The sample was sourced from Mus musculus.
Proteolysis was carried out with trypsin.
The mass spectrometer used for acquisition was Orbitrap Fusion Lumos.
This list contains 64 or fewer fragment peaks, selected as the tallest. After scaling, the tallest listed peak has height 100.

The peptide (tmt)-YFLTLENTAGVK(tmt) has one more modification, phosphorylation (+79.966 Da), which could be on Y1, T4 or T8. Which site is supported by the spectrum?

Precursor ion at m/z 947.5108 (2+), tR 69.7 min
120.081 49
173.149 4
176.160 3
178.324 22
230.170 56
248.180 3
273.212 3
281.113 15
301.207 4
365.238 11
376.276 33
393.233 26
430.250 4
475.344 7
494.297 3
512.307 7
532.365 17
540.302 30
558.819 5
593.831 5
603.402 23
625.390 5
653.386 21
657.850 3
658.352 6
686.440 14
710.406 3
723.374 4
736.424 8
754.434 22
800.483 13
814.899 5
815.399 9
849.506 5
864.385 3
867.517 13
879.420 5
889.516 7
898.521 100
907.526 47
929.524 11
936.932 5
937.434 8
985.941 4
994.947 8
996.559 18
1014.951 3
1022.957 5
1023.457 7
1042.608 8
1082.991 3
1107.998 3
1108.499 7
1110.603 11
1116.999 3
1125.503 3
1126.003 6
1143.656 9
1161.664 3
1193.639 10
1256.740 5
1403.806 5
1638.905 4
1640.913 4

T8 fits b4 at 754.434, b5 at 867.517 and b6 at 996.559; the alternative, T4, fails to. Putting the modification on T8 matches b1 at 393.233, b2 at 540.302 and b4 at 754.434; putting it on Y1 does not. Modification site T8, peptide (tmt)-YFLTLENT(ph)AGVK(tmt).

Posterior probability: 0.99
Fragment matches: imm(F) (120.081) | whole tag (230.170) | a1 (365.238) | y1 (376.276) | b1 (393.233) | y2 (475.344) | a2 (512.307) | y3 (532.365) | b2 (540.302) | y4 (603.402) | a3 (625.390) | b3 (653.386) | y5-H3PO4 (686.440) | b4-H2O (736.424) | b4 (754.434) | y6-H3PO4 (800.483) | b5-H2O (849.506) | b5 (867.517) | prec-H3PO4 2+ (898.521) | y7-H3PO4 (929.524) | b6 (996.559) | y8-H3PO4 (1042.608) | b7 (1110.603) | y9-H3PO4 (1143.656) | b8-H3PO4 (1193.639) | y10-H3PO4 (1256.740) | y11-H3PO4 (1403.806)